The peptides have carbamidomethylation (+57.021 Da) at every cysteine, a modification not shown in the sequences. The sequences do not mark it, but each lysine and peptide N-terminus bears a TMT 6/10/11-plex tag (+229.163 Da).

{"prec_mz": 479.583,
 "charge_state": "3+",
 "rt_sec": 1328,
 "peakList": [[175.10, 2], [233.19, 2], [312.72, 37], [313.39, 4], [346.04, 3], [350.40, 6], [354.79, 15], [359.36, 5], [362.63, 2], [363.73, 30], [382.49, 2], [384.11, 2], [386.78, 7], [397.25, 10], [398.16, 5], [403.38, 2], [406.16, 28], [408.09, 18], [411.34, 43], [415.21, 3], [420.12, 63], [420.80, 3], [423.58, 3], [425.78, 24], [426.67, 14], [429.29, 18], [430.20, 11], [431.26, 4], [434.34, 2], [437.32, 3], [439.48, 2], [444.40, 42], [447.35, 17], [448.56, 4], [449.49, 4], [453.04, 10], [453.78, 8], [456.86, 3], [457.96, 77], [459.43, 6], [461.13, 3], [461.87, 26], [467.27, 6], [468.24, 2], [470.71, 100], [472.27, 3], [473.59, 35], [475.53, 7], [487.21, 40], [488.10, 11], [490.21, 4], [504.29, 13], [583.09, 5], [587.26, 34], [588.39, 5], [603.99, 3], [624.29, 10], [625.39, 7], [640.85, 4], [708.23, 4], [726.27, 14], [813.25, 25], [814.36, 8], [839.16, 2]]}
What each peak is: 175.10 [y1+ +R]; 487.21 [y5+]; 624.29 [y6+ +H]; 312.72 [y6++]; 425.78 [y8++ +PE]; 490.21 [y9++ +E]; 587.26 [b3+ +VEE]; 813.25 [b5+ +PE]; 504.29 [b7++ +HG]; 473.59 [precursor-H2O+++]; 488.10 [y5+ isotope]; 588.39 [b3+ isotope]; 814.36 [b5+ isotope]
Suggested sequence: VEEPEHGASPR
ID confidence: very high
Alternatives: none close
Modified residues: only the fixed ones
Monoisotopic mass: 1435.7258 Da
Matched intensity: 27%
Bond coverage: 6 of 10
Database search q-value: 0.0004
Protein's organism: Mus musculus
Residues whose order the peaks leave open: V1-E2, P4-E5, A8-P10

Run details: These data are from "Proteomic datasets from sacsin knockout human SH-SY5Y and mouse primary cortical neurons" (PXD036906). The sample is from Mus musculus. Peptides were generated by digestion with trypsin. The fragmentation method was CID. MS2 resolution: low (0.5 m/z tolerance).